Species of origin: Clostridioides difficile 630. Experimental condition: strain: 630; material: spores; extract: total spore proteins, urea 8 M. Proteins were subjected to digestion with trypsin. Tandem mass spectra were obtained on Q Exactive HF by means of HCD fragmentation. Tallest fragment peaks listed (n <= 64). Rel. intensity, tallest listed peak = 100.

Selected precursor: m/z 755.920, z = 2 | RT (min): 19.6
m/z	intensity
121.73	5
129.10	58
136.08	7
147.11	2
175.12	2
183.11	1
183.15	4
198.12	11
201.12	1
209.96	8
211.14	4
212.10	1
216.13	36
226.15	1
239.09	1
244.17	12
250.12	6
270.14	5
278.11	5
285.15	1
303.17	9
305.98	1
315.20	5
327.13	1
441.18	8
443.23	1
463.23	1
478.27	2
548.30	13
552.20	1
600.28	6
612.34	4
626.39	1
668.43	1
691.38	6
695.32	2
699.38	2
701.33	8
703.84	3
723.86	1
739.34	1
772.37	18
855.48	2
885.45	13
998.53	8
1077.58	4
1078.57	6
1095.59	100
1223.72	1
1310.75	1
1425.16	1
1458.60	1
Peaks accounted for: 175.12 (y1 +R), 463.23 (y4 +SNS), 600.28 (y5 +H), 701.33 (y6 +T), 772.37 (y7 +A), 885.45 (y8 +I), 443.23 (y8^2+), 998.53 (y9 +I), 1095.59 (y10 +P), 548.30 (y10^2+), 612.34 (y11^2+ +K), 699.38 (y13^2+ +SS), 201.12 (b2 +IS), 626.39 (b6), 1077.58 (y10-18), 1078.57 (y10-17), 183.11 (b2-18), 270.14 (b3-18), 183.15 (int. PI-28), 198.12 (int. SK-18), 211.14 (int. PI), 216.13 (int. SK), 226.15 (int. KP), 285.15 (int. SSK-18), 303.17 (int. SSK)
Peptide: ISSKPIIATHSNSR (confidence 99%)
Modifications: none
Chemical formula: C64H111N21O21
Bond coverage: 11 of 13
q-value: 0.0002
From protein: Peptidase, M19 family (CD630_35700, Q181H2)
Protein positions: 185-198